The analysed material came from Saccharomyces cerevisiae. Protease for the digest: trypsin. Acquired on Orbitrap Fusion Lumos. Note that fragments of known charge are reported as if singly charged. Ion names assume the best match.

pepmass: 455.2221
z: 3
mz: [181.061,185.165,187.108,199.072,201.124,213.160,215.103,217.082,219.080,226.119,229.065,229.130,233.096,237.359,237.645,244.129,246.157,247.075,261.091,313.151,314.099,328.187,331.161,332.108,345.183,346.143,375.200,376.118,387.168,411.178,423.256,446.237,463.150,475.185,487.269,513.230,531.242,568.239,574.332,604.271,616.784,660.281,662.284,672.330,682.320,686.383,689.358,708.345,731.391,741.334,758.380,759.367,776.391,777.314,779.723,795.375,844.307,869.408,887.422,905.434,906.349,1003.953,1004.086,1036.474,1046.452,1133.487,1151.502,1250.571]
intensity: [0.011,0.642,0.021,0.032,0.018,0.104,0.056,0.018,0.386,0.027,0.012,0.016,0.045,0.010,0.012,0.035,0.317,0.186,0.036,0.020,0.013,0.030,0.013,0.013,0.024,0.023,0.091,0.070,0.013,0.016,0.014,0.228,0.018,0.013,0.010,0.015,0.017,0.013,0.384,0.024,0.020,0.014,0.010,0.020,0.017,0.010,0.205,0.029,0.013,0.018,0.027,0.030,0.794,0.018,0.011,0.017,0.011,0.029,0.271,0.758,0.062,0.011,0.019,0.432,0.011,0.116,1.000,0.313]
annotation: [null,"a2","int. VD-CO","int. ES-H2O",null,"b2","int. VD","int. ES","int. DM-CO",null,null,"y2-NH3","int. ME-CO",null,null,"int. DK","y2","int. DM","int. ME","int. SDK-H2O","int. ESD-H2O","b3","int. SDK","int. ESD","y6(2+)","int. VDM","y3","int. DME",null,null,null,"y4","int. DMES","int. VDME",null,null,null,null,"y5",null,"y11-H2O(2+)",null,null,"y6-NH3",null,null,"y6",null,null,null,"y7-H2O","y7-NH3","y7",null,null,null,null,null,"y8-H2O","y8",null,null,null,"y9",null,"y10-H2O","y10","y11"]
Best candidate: LVDMESDKAEAR, firm
Calculated monoisotopic mass: 1362.6449 Da; Mass error: -0.3 ppm; Intensity explained: 93%; Cleavages seen: 10 of 11; Species: Saccharomyces cerevisiae; Precursor neutral mass: 1362.644 Da